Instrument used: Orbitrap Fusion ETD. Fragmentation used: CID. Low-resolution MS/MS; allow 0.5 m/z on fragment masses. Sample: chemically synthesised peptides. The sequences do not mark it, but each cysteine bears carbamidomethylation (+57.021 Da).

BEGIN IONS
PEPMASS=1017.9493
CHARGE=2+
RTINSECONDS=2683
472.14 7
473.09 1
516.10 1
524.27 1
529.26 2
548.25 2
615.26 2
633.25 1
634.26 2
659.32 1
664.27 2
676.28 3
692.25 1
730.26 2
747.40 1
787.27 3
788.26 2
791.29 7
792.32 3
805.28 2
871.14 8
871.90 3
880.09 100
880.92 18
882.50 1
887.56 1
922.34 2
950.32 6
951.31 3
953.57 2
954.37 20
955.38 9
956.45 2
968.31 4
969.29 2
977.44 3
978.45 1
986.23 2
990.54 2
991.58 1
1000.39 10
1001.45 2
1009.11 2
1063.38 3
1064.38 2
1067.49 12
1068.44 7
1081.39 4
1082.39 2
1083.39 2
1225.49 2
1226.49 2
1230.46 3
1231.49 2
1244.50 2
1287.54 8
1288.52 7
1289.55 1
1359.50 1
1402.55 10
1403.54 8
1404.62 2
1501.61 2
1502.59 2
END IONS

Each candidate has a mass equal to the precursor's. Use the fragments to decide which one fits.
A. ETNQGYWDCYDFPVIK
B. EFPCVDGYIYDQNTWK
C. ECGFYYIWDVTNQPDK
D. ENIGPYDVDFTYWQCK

B. Series b and y, matched ions: 2 for A, 17 for B, 1 for C and 1 for D.

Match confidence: 99%
Matched peaks: 548.25: y4; 676.28: y5; 787.27: b7-18; 788.26: b7-18 M+1; 791.29: y6; 792.32: y6 M+1; 805.28: b7; 880.09: y14^2+; 950.32: b8-18; 954.37: y7; 955.38: y7 M+1; 968.31: b8; 969.29: b8 M+1; 1063.38: b9-18; 1064.38: b9-18 M+1; 1067.49: y8; 1068.44: y8 M+1; 1081.39: b9; 1082.39: b9 M+1; 1226.49: b10-18; 1230.46: y9; 1231.49: y9 M+1; 1244.50: b10; 1287.54: y10; 1288.52: y10 M+1; 1359.50: b11; 1402.55: y11; 1403.54: y11 M+1; 1501.61: y12; 1502.59: y12 M+1